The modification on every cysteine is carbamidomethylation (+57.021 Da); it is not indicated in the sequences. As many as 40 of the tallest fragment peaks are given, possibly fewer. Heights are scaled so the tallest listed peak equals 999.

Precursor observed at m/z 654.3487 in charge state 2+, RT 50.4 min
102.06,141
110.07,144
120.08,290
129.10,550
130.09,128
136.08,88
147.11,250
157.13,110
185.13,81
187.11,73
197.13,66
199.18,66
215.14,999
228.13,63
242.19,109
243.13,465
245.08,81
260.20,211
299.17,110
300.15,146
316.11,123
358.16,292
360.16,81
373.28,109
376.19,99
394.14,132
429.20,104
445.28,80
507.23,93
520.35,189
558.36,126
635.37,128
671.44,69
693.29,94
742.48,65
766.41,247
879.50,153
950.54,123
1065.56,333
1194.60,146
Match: IEDALMDFLLK, confident
Calculated mass: 1306.6843 Da
Precursor error: -1.1 ppm
Bonds covered: 10 of 10
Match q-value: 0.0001
Precursor neutral mass: 1306.683 Da
Order not fixed by the main ion series: none
Matched peaks: [(215.14, "a(2)"), (129.10, "y(1)-H2O"), (243.13, "b(2)"), (1065.56, "y(9)"), (358.16, "b(3)"), (120.08, "imm. F"), (147.11, "y(1)"), (766.41, "y(6)"), (260.20, "y(2)"), (520.35, "y(4)"), (879.50, "y(7)"), (300.15, "internal-DAL"), (1194.60, "y(10)"), (102.06, "imm. E"), (394.14, "internal-MDF"), (130.09, "y(1)-NH3"), (635.37, "y(5)"), (950.54, "y(8)"), (316.11, "internal-EDA"), (157.13, "internal-AL-CO"), (373.28, "y(3)"), (242.19, "y(2)-H2O"), (429.20, "b(4)"), (376.19, "internal-DFL"), (507.23, "internal-LMDF"), (360.16, "internal-LMD"), (245.08, "internal-ED"), (185.13, "internal-AL")]

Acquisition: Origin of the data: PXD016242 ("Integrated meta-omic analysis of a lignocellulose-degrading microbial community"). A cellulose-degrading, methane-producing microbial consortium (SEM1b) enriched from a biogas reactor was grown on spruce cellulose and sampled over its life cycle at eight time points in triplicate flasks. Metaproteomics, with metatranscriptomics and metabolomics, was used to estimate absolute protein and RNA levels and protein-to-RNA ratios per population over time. Recorded for this sample: organism: SEM1b microbial consortium (Ruminiclostridium thermocellum, Coprothermobacter proteolyticus, Methanothermobacter thermautotrophicus and others); material: cells from culture; medium: spruce cellulose medium; time: 18 h. The proteins underwent trypsin digestion. For these measurements the instrument was Q Exactive and fragmentation was done by HCD.